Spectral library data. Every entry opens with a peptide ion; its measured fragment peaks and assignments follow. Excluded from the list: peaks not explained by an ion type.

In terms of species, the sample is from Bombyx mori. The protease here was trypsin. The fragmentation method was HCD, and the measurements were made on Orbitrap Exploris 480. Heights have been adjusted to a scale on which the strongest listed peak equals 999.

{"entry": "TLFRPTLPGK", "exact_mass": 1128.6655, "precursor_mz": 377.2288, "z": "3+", "x": [187.145, 301.188, 615.362, 147.113, 458.275, 129.102, 204.135, 587.367, 130.087, 120.081, 304.177, 502.277, 215.139, 186.124, 514.818], "h": [999, 556, 378, 344, 332, 326, 282, 267, 247, 232, 93, 84, 74, 70, 60], "annotation": ["a2", "y3", "b5", "y1", "y8^2", "y1-18", "y2", "a5", "y1-17", "imm(F)", "internal FR", "internal FRPT", "b2", "y2-18", "y9^2"]}
Confidence: firm

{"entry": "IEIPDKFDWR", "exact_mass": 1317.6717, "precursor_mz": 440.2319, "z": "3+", "x": [361.199, 215.139, 482.239, 175.119, 243.135, 963.474, 866.416, 623.296, 159.092, 751.385, 603.281, 213.086, 476.227], "h": [999, 843, 504, 442, 422, 352, 334, 274, 269, 244, 226, 204, 124], "annotation": ["y2", "a2", "y7^2", "y1", "b2", "y7", "y6", "y4", "imm(W)", "y5", "internal PDKFD", "internal PD", "y3"]}
Confidence: firm

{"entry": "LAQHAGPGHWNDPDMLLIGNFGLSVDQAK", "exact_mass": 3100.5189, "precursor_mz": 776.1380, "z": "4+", "x": [814.360, 870.903, 748.840, 817.444, 647.339, 927.446, 1135.578, 642.799, 461.238, 1284.593, 964.511, 1118.552, 760.426, 560.306, 346.211, 1078.557, 521.284, 344.128, 329.183, 262.119, 869.443, 1248.663, 213.088, 234.124, 218.151, 227.177, 585.292, 862.397, 805.852, 285.158, 244.093, 457.214], "h": [999, 991, 865, 738, 616, 425, 408, 345, 276, 231, 182, 182, 181, 168, 141, 136, 132, 112, 110, 106, 105, 101, 99, 98, 97, 96, 87, 83, 80, 80, 78, 75], "annotation": ["b15^2", "b16^2", "b14^2", "y8", "y6", "b17^2", "y11", "b12^2", "y4", "b12", "y9", "y11-17", "y7", "y5", "y3", "y10", "b5", "internal PDM", "y3-17", "internal NF", "b9", "y12", "internal DP", "internal NF-28", "y2", "internal LL", "b11^2", "b16-17^2", "b15-17^2", "internal IGN", "internal DQ", "internal PDML"]}
Confidence: firm